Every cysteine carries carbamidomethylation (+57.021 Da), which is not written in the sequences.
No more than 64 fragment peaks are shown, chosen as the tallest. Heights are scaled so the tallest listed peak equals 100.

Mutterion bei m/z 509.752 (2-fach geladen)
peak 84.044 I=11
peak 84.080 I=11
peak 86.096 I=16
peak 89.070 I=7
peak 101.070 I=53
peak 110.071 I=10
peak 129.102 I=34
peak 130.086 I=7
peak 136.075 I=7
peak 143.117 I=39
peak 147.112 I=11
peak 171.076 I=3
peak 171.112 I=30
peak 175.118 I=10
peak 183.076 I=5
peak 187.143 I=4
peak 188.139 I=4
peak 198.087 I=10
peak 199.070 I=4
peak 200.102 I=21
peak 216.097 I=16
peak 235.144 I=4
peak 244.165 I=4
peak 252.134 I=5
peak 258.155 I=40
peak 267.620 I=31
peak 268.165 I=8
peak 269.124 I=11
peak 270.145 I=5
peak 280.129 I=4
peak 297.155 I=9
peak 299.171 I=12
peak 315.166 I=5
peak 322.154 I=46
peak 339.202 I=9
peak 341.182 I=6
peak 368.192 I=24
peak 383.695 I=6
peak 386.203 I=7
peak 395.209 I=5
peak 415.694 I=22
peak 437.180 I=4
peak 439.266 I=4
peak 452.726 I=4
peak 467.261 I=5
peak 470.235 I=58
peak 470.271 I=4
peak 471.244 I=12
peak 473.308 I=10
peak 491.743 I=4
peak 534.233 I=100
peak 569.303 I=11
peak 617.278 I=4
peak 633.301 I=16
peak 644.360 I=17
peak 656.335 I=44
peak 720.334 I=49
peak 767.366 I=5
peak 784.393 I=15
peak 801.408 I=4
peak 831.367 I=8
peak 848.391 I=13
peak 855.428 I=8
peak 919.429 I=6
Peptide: VAQSVPDM[+15.9949]R
Confidence in the match: 99%
Modified residues: oxidation on M8
Molecular formula: C41H71N13O15S
Calculated monoisotopic mass: 1017.4913 Da
Bonds covered: 8 of 8
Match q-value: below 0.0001
Protein: tRNA-2-methylthio-N(6)-dimethylallyladenosine synthase (miaB, A0A2D3LI31)
Residues: 247-255
Fragment assignments:
84.044: imm Q-NH3
101.070: imm Q
143.117: a2
171.112: b2
175.118: y1
198.087: internal-QS-H2O
200.102: internal-AQ
216.097: internal-QS
258.155: y2-CH4SO
267.620: y4^2
297.155: internal-QSV-H2O
299.171: b3
315.166: internal-QSV
322.154: y2
368.192: b4-H2O
386.203: b4
415.694: y7-H2O^2
437.180: y3
467.261: b5-H2O
470.235: y4-CH4SO
534.233: y4
569.303: y5-CH4SO
633.301: y5
656.335: y6-CH4SO
720.334: y6
784.393: y7-CH4SO
831.367: y7-NH3
848.391: y7
855.428: y8-CH4SO
919.429: y8

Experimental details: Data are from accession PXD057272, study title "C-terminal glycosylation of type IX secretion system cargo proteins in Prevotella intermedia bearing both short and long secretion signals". Species: Prevotella intermedia ATCC 25611 = DSM 20706. The sample: strain: ATCC 25611; medium: brain-heart infusion and tryptic soy broth with hemin, vitamin K and cysteine; time: 24 h growth. Proteolysis was carried out with trypsin. Instrument of acquisition: Orbitrap Fusion Lumos.